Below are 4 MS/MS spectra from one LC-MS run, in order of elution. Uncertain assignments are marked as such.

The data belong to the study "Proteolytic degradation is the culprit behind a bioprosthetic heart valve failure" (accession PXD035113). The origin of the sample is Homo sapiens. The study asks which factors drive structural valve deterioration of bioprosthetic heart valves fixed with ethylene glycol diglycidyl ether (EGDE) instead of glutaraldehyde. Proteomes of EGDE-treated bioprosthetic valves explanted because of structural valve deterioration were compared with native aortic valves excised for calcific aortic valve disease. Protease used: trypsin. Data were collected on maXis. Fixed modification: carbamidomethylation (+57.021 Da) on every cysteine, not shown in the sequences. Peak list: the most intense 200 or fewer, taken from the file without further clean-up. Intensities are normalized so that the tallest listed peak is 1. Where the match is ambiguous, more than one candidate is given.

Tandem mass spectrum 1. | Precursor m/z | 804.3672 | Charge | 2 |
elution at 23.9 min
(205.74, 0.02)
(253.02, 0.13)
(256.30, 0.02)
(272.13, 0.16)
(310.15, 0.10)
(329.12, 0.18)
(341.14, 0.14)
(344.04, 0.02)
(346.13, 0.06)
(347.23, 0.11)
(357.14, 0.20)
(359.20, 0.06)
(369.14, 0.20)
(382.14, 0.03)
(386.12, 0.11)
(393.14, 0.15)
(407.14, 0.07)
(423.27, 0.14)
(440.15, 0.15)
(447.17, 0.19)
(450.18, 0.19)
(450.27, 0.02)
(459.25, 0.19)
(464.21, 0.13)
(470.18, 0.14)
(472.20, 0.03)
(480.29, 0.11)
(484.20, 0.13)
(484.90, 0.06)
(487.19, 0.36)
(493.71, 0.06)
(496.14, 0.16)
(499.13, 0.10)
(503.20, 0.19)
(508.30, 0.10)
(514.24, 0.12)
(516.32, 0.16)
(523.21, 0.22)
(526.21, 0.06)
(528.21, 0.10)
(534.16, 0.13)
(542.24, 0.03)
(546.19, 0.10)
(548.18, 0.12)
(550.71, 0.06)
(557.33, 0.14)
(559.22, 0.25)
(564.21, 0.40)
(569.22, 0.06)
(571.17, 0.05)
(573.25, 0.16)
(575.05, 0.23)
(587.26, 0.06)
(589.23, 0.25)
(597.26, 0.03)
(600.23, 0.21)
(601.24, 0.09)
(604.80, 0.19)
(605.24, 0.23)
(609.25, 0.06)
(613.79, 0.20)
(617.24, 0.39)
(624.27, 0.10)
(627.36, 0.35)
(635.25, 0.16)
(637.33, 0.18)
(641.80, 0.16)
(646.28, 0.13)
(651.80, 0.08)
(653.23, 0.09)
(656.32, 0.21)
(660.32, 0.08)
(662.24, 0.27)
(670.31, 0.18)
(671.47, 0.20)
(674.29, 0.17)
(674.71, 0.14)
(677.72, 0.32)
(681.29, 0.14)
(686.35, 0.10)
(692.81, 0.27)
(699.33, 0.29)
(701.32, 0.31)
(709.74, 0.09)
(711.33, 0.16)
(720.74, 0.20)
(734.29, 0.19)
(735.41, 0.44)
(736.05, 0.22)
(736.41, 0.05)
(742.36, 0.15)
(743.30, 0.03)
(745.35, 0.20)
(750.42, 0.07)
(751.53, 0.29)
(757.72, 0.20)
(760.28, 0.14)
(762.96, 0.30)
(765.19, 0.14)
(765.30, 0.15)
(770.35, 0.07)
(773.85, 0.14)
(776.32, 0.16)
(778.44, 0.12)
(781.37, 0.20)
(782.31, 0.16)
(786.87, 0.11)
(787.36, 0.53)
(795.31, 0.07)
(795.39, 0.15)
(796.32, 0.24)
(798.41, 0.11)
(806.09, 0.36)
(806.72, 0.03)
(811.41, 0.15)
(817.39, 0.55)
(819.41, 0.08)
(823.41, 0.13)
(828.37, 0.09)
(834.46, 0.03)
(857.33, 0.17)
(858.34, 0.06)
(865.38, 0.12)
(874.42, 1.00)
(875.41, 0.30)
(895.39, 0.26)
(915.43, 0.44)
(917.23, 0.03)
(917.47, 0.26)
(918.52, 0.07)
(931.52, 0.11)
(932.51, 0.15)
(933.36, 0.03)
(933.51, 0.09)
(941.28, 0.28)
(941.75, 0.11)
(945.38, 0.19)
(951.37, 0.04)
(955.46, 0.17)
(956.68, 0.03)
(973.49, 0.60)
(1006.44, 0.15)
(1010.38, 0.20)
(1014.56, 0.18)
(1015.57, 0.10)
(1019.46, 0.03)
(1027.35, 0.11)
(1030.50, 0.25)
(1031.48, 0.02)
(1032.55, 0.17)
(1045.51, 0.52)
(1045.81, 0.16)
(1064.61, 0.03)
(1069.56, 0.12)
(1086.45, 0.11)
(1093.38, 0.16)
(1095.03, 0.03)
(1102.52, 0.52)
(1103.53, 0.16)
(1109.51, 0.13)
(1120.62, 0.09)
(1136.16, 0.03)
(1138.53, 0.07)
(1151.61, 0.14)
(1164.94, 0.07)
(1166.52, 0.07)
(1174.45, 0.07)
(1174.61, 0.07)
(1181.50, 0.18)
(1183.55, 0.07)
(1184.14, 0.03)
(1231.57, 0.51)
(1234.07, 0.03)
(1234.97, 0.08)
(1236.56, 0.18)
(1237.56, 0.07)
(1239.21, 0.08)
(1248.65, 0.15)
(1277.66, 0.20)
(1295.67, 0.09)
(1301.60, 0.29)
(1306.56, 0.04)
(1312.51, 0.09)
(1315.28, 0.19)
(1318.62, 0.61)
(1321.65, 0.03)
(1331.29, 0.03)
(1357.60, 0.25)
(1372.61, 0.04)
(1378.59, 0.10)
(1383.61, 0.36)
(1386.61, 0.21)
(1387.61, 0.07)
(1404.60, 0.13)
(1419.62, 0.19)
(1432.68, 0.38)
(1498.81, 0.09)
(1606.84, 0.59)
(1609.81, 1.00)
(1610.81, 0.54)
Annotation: nothing assigned
Likeliest peptide: no confident match
Neutral mass: 1606.720 Da

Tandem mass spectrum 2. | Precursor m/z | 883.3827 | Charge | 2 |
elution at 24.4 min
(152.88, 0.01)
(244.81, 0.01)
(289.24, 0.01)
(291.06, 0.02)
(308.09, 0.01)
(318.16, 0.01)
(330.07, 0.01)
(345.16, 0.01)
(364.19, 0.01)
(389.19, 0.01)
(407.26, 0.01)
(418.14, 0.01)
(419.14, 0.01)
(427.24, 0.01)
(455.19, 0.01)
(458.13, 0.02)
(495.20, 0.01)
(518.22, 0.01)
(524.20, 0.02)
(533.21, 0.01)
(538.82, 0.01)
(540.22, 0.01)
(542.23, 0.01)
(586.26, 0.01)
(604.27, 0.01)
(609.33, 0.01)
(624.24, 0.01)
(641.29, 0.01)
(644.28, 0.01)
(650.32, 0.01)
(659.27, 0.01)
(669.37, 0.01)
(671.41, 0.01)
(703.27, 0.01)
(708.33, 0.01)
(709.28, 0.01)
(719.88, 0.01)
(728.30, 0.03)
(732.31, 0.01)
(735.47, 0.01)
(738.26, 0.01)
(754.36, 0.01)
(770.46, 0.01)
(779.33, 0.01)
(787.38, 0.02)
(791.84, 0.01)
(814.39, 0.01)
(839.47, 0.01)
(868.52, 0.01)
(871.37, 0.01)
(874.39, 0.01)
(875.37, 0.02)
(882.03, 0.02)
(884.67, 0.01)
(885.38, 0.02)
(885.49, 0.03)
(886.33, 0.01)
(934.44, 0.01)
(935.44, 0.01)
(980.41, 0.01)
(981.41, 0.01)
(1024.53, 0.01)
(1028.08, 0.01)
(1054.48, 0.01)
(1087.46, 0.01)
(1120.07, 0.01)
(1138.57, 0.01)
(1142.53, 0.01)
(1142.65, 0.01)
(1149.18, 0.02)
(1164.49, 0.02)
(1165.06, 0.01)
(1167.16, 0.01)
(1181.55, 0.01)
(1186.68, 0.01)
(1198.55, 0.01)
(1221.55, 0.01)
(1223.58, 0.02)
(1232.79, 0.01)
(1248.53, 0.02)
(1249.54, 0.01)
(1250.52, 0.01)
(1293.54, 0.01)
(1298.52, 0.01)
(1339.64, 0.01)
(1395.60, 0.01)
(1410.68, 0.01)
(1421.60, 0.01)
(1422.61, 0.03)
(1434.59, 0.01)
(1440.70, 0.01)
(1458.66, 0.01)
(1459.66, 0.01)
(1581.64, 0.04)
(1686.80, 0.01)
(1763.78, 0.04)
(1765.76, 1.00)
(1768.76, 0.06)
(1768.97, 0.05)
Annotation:
y2 +CE	308.09
y4 +PI	518.22
y9	1164.49
y10 +E	1293.54
y11 +Q	1421.60
y12 +C	1581.64
b3 +AIC	345.16
b7	787.38
b8 +F	934.44
b10 +E[+21.9819]Y	1248.53
b12 +PI	1458.66
precursor-H2O(2+)	874.39
precursor	1765.76
b8+i	935.44
b10+i	1249.54
b12+i	1459.66
Likeliest peptide: AICQEGKFEYPICE + a sodium ion in place of a proton (+21.982 Da) (site open) 40%
Neutral mass: 1764.751 Da

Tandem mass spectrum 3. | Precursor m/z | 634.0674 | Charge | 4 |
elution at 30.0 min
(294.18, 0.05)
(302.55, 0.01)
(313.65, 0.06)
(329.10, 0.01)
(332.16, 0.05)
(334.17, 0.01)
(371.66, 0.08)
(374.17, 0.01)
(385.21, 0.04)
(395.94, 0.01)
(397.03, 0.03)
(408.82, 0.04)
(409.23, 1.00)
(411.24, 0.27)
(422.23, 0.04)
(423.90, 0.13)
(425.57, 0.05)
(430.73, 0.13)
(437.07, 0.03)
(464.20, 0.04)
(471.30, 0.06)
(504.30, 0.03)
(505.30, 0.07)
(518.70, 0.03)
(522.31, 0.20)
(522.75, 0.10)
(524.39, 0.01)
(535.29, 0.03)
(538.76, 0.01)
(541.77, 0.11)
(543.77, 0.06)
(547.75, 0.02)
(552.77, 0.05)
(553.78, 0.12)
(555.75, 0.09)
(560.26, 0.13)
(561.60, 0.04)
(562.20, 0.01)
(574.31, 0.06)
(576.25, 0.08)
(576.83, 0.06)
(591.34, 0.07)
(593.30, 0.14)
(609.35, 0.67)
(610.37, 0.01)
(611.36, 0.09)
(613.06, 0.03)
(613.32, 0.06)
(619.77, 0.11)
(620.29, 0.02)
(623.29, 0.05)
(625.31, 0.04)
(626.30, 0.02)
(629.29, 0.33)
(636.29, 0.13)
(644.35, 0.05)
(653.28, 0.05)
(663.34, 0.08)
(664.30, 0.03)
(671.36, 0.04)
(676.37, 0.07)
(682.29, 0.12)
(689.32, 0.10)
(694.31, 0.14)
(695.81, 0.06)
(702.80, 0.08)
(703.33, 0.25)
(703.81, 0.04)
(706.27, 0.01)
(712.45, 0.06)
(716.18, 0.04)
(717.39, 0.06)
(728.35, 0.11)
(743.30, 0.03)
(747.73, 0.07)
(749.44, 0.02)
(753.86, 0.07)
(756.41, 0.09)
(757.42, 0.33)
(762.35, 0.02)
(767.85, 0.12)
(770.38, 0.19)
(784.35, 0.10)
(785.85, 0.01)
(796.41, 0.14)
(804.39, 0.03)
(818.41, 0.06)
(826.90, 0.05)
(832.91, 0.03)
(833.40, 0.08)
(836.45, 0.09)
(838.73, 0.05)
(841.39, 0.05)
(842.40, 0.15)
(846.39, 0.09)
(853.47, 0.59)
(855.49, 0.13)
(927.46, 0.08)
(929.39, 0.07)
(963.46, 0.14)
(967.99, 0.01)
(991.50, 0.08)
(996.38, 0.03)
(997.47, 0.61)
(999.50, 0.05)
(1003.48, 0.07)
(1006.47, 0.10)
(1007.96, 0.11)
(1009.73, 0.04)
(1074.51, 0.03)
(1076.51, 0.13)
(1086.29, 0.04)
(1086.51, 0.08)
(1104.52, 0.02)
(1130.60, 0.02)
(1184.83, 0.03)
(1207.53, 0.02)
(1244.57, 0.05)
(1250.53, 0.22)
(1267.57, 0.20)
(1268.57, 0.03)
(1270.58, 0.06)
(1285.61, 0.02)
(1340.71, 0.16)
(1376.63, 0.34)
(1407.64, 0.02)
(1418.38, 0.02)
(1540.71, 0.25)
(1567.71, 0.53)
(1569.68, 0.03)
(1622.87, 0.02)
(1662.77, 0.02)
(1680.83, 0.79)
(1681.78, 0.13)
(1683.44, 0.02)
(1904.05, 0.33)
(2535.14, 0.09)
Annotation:
y3 +PHR	409.23
y4 +L	522.31
y5 +S	609.35
y6 +F	756.41
y7 +P	853.47
b5(2+)	332.16
b8 +PQD	1003.48
b9 +T	1104.52
b9(2+)	552.77
b10 +Y	1267.57
b12 +HY	1567.71
b12(2+)	784.35
b16(2+)	1006.47
y4-H2O	504.30
y4-NH3	505.30
y5-H2O	591.34
y7-NH3	836.45
y15-NH3(2+)	927.46
y16-H2O(2+)	991.50
b9-H2O	1086.51
b9-H2O(2+)	543.77
b10-NH3	1250.53
b11-NH3(2+)	694.31
b13-H2O	1662.77
b16-H2O(2+)	997.47
b10+i	1268.57
Likeliest peptide: FFT[-18.0106]REPQDTYHYLPFSLPHR 30% or FFTRE[-18.0106]PQDTYHYLPFSLPHR 25% or FFTREPQD[-18.0106]TYHYLPFSLPHR 20% or FFTREPQDT[-18.0106]YHYLPFSLPHR 5%
Neutral mass: 2532.240 Da

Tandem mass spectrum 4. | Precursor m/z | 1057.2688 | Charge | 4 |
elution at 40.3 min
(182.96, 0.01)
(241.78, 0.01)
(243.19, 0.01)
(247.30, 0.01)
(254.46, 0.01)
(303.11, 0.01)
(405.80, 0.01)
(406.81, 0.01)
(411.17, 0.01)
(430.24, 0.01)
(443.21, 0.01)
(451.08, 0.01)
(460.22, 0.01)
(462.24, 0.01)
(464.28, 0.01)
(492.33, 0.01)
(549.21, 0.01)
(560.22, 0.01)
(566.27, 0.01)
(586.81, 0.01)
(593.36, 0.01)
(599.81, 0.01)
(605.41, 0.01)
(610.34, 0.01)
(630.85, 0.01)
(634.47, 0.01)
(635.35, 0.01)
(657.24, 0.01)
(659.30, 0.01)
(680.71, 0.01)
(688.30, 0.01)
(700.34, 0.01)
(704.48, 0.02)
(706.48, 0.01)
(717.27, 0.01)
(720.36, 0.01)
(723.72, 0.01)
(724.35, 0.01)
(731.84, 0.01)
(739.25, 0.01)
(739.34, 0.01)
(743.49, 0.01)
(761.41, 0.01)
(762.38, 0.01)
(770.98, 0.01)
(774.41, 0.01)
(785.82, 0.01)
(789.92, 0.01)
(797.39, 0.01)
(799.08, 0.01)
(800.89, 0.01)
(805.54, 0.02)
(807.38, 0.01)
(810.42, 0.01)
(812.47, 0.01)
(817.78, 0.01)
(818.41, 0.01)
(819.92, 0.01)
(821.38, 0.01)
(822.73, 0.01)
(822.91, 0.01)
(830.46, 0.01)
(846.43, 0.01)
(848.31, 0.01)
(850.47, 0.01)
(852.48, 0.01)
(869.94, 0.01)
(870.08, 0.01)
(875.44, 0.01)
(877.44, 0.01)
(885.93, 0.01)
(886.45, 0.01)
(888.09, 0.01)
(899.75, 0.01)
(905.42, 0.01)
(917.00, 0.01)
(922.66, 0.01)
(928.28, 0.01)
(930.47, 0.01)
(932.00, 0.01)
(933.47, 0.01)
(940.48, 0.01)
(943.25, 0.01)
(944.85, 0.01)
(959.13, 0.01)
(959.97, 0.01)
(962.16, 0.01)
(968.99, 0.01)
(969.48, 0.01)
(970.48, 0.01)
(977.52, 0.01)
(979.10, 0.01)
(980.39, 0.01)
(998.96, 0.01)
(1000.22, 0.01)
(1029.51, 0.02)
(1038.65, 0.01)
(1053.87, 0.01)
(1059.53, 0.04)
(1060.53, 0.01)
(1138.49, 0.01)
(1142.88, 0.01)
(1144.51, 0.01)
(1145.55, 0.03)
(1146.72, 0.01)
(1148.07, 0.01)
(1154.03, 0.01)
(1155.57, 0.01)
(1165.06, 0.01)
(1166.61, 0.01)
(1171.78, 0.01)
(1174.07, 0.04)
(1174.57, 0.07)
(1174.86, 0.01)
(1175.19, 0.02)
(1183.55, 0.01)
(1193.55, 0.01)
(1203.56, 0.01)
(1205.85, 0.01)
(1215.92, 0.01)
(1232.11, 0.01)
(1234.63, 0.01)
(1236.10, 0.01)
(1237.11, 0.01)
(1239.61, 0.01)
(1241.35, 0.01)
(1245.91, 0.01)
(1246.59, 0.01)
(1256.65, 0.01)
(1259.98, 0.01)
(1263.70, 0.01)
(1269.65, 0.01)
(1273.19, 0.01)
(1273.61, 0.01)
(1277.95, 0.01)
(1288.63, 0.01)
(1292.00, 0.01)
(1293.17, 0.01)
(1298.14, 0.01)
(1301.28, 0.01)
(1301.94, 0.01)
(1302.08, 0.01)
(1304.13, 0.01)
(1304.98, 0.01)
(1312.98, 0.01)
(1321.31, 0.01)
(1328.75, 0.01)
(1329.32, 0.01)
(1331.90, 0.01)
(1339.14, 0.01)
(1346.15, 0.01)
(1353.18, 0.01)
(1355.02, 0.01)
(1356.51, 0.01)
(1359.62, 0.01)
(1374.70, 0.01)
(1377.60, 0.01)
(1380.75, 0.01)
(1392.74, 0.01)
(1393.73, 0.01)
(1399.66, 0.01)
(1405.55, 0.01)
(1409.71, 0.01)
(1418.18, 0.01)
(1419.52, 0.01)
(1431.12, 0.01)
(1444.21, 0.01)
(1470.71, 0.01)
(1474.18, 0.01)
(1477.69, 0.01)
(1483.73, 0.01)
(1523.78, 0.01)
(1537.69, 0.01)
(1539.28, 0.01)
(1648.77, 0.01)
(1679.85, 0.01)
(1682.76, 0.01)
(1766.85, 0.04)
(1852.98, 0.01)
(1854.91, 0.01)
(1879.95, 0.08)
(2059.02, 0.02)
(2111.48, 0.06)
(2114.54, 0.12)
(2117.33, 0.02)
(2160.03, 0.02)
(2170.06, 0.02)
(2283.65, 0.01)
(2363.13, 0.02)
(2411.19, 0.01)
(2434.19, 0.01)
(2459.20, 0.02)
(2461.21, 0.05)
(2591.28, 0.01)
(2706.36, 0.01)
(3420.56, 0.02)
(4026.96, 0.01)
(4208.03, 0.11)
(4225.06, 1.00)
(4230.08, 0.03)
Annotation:
y3 +WEK	462.24
y11	1477.69
y11(2+)	739.34
y15(2+)	930.47
y17(2+) +PT	1029.51
y18(3+) +T	720.36
y19(2+) +M	1145.55
y20(2+) +G	1174.07
y22 +MI	2591.28
y31(3+)	1174.86
b4	492.33
b5 +I	605.41
b6 +V	704.48
b7 +T	805.54
b12	1263.70
b13 +E	1392.74
b15(2+) +QN[+0.9840]	818.41
b16 +M	1766.85
b17 +I	1879.95
b17(2+)	940.48
b18(2+) +G	968.99
b23(3+)	822.73
y20-H2O(2+)	1165.06
b13-H2O	1374.70
b18-H2O(2+)	959.97
y20(2+)+i	1174.57
y31(3+)+i	1175.19
b13+i	1393.73
Likeliest peptide: LKHLIVTPSGCGEQN[+0.9840]MIGMTPTVIAVHYLDETEQWEK 30% or LKHLIVTPSGCGEQ[+0.9840]NMIGMTPTVIAVHYLDETEQWEK 25%
Neutral mass: 4225.046 Da